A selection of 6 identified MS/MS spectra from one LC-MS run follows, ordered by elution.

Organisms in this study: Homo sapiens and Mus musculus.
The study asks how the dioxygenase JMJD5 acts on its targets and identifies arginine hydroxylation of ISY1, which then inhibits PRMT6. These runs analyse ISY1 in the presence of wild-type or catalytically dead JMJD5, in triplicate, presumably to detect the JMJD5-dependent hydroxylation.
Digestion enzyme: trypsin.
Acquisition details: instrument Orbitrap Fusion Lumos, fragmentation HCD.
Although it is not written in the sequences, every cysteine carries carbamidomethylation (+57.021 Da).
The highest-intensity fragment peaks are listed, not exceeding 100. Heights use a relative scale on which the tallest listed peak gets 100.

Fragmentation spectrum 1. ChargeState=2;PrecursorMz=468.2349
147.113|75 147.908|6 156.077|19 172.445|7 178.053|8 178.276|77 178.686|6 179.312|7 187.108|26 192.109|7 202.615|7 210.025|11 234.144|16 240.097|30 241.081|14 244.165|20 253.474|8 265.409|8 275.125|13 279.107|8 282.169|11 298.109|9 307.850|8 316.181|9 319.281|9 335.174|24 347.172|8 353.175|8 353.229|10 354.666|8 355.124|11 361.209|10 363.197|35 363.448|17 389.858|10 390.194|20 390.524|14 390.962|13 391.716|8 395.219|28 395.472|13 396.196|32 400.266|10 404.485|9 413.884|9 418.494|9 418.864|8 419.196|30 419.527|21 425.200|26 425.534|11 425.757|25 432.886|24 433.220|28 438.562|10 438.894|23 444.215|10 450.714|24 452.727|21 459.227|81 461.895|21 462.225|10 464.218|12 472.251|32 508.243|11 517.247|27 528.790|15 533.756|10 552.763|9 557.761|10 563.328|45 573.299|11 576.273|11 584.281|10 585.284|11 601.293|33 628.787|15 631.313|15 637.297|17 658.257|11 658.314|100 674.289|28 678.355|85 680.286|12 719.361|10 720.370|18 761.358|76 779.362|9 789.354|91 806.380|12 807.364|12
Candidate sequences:
1. RVSEEGMK: 0.95
Formula: C37H66N12O14S
Order not shown by the fragments: S3-E4
Identified fragments: {"147.11": "y(1)", "335.17": "y(3)", "459.23": "p-H2O++", "464.22": "y(4)", "472.25": "b(4)", "573.30": "a(5)", "601.29": "b(5)", "658.31": "b(6)", "680.29": "y(6)", "761.36": "a(7)", "779.36": "y(7)", "789.35": "b(7)"}

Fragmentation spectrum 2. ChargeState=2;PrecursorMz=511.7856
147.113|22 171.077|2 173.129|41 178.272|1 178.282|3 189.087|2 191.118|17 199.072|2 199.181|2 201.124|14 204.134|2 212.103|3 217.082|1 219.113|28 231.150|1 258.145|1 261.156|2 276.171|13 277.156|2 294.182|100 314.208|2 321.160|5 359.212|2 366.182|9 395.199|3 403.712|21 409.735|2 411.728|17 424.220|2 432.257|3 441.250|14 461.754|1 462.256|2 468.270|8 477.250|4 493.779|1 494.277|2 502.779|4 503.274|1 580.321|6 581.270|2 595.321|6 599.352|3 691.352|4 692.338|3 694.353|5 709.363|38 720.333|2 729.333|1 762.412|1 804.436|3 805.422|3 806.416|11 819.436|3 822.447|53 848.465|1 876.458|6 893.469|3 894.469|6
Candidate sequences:
1. SLIERYGGK: 0.99
Formula: C45H75N13O14
Order not shown by the fragments: none
Identified fragments: {"147.11": "y(1)", "173.13": "a(2)", "201.12": "b(2)", "204.13": "y(2)", "261.16": "y(3)", "314.21": "b(3)", "411.73": "y(7)++", "424.22": "y(4)", "468.27": "y(8)++", "502.78": "p-H2O++", "503.27": "p-NH3++", "580.32": "y(5)", "599.35": "b(5)", "691.35": "y(6)-H2O", "692.34": "y(6)-NH3", "709.36": "y(6)", "762.41": "b(6)", "804.44": "y(7)-H2O", "805.42": "y(7)-NH3", "819.44": "b(7)", "822.45": "y(7)", "848.47": "a(8)", "876.46": "b(8)"}

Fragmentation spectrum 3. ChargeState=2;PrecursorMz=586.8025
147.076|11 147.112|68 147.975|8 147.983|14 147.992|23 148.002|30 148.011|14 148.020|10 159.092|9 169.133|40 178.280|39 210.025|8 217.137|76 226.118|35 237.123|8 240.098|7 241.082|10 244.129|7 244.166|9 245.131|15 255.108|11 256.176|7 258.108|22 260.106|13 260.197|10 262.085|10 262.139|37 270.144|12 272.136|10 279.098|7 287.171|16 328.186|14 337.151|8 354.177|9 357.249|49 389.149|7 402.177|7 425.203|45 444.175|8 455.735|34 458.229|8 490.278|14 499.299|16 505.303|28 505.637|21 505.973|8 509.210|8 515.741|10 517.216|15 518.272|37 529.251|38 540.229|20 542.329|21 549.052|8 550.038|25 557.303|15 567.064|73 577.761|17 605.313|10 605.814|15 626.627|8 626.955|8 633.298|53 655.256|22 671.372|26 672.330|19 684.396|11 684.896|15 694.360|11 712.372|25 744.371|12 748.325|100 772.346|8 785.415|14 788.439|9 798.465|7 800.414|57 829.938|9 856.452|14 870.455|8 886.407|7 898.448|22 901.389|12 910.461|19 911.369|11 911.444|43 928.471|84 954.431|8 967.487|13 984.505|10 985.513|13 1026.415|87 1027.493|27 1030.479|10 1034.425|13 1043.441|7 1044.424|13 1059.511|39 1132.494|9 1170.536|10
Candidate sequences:
1. IMQEEGQPLK: 0.99
Formula: C50H85N13O17S
Order not shown by the fragments: G6-Q7
Identified fragments: {"147.11": "y(1)", "217.14": "a(2)", "245.13": "b(2)", "260.20": "y(2)", "357.25": "y(3)", "389.15": "int MQE", "444.18": "int QEEG", "455.74": "y(8)-H2O++", "542.33": "y(5)", "671.37": "y(6)", "800.41": "y(7)", "910.46": "y(8)-H2O", "911.44": "y(8)-NH3", "928.47": "y(8)", "1059.51": "y(9)"}

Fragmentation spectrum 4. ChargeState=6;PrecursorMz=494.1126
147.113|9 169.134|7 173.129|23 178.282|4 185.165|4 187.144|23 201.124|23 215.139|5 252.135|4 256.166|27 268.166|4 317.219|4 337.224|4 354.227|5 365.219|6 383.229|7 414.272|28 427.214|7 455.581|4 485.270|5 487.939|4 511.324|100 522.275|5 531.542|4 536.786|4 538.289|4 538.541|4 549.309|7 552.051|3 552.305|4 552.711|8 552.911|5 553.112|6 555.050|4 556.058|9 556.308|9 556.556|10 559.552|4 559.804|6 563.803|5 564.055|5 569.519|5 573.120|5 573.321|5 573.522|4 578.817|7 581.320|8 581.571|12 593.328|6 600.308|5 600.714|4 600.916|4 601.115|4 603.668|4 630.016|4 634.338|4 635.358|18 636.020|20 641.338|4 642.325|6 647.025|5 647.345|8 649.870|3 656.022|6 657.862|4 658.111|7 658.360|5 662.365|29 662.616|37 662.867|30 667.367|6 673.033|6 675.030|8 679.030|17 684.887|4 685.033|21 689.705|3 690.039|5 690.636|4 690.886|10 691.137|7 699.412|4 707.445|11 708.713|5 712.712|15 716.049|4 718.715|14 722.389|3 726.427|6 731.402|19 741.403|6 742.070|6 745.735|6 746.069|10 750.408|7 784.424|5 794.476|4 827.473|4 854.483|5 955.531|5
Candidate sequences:
1. VTLTRGGLQQPPHLPAGPHAHSPVPPGIK: 0.90
Formula: C134H215N41O35
Protein's organism: Homo sapiens
Order not shown by the fragments: V1-T2, L3-Q10, P12-L14, A16-H21, P23-V24, G27-I28
Identified fragments: {"147.11": "y(1)", "173.13": "a(2)", "201.12": "b(2)", "252.14": "int PPG", "256.17": "y(5)++", "268.17": "int PGI", "317.22": "y(3)", "354.23": "y(7)++", "365.22": "int PPGI", "414.27": "y(4)", "455.58": "y(14)+++", "487.94": "y(15)+++", "511.32": "y(5)", "603.67": "y(18)+++", "636.02": "y(19)+++", "707.45": "y(7)", "731.40": "y(15)++", "794.48": "y(8)"}

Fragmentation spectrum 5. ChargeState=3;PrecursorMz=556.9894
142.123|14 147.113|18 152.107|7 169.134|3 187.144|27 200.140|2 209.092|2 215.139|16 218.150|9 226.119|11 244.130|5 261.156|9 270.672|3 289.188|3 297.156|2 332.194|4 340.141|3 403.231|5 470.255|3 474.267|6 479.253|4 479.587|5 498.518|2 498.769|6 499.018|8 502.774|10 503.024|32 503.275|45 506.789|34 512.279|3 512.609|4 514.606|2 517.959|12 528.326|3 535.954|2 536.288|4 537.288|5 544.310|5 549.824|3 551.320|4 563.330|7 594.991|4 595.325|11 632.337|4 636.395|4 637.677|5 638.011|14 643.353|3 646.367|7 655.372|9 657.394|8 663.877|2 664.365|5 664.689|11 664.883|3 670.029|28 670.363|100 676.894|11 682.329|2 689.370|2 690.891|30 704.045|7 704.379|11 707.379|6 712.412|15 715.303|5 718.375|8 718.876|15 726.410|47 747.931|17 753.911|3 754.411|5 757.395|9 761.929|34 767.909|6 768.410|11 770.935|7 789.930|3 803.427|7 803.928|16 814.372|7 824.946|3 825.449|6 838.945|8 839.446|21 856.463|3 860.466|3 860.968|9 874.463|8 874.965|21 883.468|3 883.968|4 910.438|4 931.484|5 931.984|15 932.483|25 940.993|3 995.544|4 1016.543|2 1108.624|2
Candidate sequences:
1. VRQRIPFDLPSAAAK: 0.99
Formula: C75H125N23O20
Protein's organism: Homo sapiens
Order not shown by the fragments: V1-R4, P6-D8, P10-S11
Identified fragments: {"147.11": "y(1)", "200.14": "y(2)-H2O", "218.15": "y(2)", "270.67": "b(4)++", "289.19": "y(3)", "506.79": "b(8)++", "544.31": "y(6)", "551.32": "p-NH3+++", "563.33": "b(9)++", "636.40": "b(5)-NH3", "646.37": "b(11)-H2O++", "655.37": "b(11)++", "657.39": "y(7)", "690.89": "b(12)++", "726.41": "b(13)++", "754.41": "y(8)-H2O", "761.93": "b(14)++", "995.54": "b(8)-NH3", "1016.54": "y(10)", "1108.62": "b(9)-NH3"}
Likely also present: HWPFM[+15.9949]VVNDAGRPK [z=3] - y(5) 528.33, y(6) 643.35, b(5) 715.30, y(7) 757.40, b(6) 814.37, y(8) 856.46

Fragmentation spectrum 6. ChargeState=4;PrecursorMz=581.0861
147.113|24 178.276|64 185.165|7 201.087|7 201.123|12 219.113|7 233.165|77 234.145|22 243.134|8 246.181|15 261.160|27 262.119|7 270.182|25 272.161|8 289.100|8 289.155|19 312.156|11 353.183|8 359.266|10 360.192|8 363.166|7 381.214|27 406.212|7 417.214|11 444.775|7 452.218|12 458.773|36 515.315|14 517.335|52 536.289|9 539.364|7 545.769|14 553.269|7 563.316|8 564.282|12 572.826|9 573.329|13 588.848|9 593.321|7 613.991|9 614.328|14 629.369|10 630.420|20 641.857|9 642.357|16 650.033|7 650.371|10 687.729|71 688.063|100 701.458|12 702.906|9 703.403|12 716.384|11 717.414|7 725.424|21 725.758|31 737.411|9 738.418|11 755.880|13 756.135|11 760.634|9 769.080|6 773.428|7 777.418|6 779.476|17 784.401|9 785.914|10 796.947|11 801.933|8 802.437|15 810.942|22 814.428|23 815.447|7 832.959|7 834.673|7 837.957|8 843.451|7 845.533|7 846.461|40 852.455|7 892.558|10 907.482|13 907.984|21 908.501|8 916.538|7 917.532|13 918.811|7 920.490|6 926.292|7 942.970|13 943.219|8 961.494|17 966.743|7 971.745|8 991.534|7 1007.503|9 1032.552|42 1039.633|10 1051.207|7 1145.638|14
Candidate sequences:
1. FLLERIAPVHIDSEAISALVK: 0.99
Formula: C107H177N27O30
Order not shown by the fragments: E4-V9, S13-E14, S17-A18
Identified fragments: {"147.11": "y(1)", "233.17": "a(2)", "246.18": "y(2)", "261.16": "b(2)", "272.16": "int AIS", "359.27": "y(3)", "517.34": "y(5)", "573.33": "y(11)++", "588.85": "b(10)++", "630.42": "y(6)", "641.86": "y(12)++", "642.36": "b(5)-NH3", "650.03": "y(18)+++", "650.37": "y(18)+++ M+1", "687.73": "y(19)+++", "688.06": "y(19)+++ M+1", "701.46": "y(7)", "702.91": "b(12)++", "703.40": "b(12)++ M+1", "725.42": "y(20)+++", "725.76": "y(20)+++ M+1", "737.41": "b(13)-H2O++", "801.93": "b(14)-H2O++", "802.44": "b(14)-H2O++ M+1", "810.94": "b(14)++", "846.46": "b(15)++", "917.53": "y(9)", "1032.55": "y(10)", "1039.63": "b(9)", "1145.64": "y(11)"}